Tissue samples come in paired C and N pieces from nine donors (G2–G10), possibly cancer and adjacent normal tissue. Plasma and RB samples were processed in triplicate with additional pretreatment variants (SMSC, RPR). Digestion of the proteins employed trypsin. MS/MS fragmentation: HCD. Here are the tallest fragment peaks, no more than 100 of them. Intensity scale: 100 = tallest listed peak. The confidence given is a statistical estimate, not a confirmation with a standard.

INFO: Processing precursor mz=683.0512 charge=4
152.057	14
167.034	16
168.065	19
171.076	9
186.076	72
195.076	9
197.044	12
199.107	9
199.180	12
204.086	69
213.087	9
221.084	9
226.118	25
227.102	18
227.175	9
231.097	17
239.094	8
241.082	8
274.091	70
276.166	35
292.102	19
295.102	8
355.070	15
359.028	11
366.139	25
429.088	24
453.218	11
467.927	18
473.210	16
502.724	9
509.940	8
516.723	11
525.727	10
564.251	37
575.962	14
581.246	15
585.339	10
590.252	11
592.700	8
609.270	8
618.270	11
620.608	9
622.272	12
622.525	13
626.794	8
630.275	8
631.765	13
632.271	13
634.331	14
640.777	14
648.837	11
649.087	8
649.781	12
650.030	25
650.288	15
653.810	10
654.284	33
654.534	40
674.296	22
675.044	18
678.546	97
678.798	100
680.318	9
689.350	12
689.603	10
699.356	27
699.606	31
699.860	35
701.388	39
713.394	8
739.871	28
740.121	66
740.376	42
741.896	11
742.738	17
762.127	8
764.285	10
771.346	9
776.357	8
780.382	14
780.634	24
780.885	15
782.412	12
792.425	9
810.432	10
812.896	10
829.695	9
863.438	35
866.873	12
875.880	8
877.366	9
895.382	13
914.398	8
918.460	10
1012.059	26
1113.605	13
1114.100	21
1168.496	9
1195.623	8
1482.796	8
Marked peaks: 525.73: b9(2+), 590.25: b10(2+) +E, 640.78: b11(2+) +T, 875.88: b16(2+), 226.12: y2-18, 227.10: y2-17, 564.25: y5-18, 241.08: b2-18, 895.38: b8-18, 516.72: b9-18(2+), 581.25: b10-18(2+), 631.77: b11-18(2+), 866.87: b16-18(2+), 231.10: a2, 678.55: prec-18(4+), 678.80: prec-17(4+), 632.27: b11-18(2+) 13C
Best match: EEDSHTTLHETPTTGNHYPSNHQP (prob. 60%)